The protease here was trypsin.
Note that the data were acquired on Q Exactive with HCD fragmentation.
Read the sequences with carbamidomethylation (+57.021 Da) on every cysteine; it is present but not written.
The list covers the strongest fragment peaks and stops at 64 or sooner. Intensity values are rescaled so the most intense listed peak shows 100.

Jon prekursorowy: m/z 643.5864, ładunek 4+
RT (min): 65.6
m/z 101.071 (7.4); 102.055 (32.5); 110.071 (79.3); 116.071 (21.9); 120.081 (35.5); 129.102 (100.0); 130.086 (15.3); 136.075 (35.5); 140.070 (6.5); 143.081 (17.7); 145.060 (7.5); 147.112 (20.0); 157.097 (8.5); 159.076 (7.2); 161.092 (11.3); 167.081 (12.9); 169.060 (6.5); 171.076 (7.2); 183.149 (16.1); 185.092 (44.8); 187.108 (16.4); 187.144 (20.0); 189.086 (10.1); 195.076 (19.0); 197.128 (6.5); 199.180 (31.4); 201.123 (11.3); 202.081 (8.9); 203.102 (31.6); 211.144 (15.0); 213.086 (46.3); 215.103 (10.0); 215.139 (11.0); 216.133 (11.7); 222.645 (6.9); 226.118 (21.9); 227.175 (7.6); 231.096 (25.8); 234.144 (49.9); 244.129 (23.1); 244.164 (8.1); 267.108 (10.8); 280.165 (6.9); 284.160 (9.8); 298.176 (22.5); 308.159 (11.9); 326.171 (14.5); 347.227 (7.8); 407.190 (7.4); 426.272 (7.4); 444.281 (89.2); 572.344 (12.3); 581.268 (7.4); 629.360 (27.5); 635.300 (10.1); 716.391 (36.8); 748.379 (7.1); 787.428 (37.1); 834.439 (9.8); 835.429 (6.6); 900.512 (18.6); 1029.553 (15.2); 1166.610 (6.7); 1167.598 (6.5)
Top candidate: [Acetyl]-STLIDKYDLSNLHEIASGGAPLSK
Confidence: fairly high
PTMs: acetylation on the N-terminus
Elemental formula: C113H183N29O39
Calculated mass: 2570.3228 Da
Mass error: -2.4 ppm
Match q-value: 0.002
Measured neutral mass: 2570.316 Da
Explained peaks: y1 = 147.11, y2 = 234.14, y3 = 347.23, y4 = 444.28, y4++ = 222.65, y6 = 572.34, y7 = 629.36, y8 = 716.39, y9 = 787.43, y10 = 900.51, y11 = 1029.55, y12 = 1166.61, b2 = 231.10, y1-H2O = 129.10, y1-NH3 = 130.09, y2-H2O = 216.13, y4-H2O = 426.27, b2-H2O = 213.09, b3-H2O = 326.17, a1 = 102.06, a2 = 203.10, SG internal = 145.06, AS internal = 159.08, PL-CO internal = 183.15, TL-CO internal = 187.14, TL-H2O internal = 197.13, LI-CO internal = 199.18, LS internal = 201.12, SN internal = 202.08, PL internal = 211.14, TL internal = 215.14, GAP internal = 226.12, LI internal = 227.18, DK internal = 244.13, HE internal = 267.11, PLS-H2O internal = 280.17, PLS internal = 298.18, DKY internal = 407.19, immonium H = 110.07, immonium Y = 136.08